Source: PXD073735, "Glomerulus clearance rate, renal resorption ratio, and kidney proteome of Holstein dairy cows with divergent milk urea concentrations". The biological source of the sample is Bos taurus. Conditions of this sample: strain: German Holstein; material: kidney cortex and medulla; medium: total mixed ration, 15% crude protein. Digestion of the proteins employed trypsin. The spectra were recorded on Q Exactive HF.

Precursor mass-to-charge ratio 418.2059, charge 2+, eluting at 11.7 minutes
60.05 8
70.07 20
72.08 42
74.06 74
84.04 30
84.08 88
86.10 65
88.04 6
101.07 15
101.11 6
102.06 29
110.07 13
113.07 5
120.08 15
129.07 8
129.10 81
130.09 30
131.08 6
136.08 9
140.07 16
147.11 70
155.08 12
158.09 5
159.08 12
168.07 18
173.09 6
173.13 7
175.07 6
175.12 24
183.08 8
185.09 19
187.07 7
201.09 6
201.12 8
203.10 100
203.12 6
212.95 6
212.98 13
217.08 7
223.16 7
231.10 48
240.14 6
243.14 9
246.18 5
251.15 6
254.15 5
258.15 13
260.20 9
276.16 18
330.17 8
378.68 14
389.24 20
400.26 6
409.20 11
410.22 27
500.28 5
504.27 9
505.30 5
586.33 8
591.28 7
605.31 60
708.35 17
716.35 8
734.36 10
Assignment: TETDLEK
Probability correct: 0.99
Mods: none | Calculated mass: 834.3971 Da | Precursor error: +0.2 ppm | Share of listed intensity explained: 64% | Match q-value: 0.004 | Source protein: Glutamine--tRNA ligase (QARS1, Q3MHH4) | Taxon: Bos taurus | Observed mass: 834.397 Da | Residues whose order the peaks leave open: none
Labelled peaks:
| m/z | ion |
|---|---|
| 74.06 | a1 |
| 84.04 | imm E-H2O |
| 84.08 | imm K-NH3 |
| 86.10 | imm L/I |
| 88.04 | imm D |
| 101.11 | imm K |
| 102.06 | imm E |
| 129.10 | y1-H2O |
| 130.09 | y1-NH3 |
| 147.11 | y1 |
| 203.10 | a2 |
| 217.08 | int(TD) |
| 231.10 | b2 |
| 243.14 | int(LE) |
| 258.15 | y2-H2O |
| 276.16 | y2 |
| 330.17 | int(TDL) |
| 389.24 | y3 |
| 409.20 | prec-H2O(2+) |
| 504.27 | y4 |
| 605.31 | y5 |
| 716.35 | y6-H2O |
| 734.36 | y6 |